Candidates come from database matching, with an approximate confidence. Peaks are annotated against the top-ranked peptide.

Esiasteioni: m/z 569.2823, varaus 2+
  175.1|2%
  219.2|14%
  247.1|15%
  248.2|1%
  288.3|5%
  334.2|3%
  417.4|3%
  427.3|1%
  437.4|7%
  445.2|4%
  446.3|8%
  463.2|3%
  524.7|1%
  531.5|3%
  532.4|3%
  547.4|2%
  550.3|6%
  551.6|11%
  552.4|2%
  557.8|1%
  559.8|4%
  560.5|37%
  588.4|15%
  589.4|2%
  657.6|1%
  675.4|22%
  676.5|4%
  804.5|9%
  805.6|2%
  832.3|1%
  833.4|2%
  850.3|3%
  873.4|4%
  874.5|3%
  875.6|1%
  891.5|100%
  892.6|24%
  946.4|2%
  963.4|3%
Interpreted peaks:
  219.2 a2
  247.1 b2
  288.3 y2
  334.2 b3
  417.4 y3
  437.4 y8-H2O(2+)
  445.2 b4-H2O
  446.3 y8(2+)
  463.2 b4
  531.5 y4
  550.3 b5
  560.5 precursor-H2O(2+)
  588.4 y5
  675.4 y6
  676.5 y6 iso1
  804.5 y7
  805.6 y7 iso1
  850.3 b8
  873.4 y8-H2O
  891.5 y8
  892.6 y8 iso1
  963.4 b9
Best match: FVSESGNELR
Confidence: confident, 99%
Modifications: none
Theoretical neutral mass: 1136.5462 Da
Neutral mass: 1136.550 Da

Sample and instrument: The origin of the sample is Magallana gigas. Sample details: material: gill mitochondria. The peptides come from proteins digested with trypsin. The experiment used CID for fragmentation. Fragment masses are of low resolution, good to about 0.5 m/z.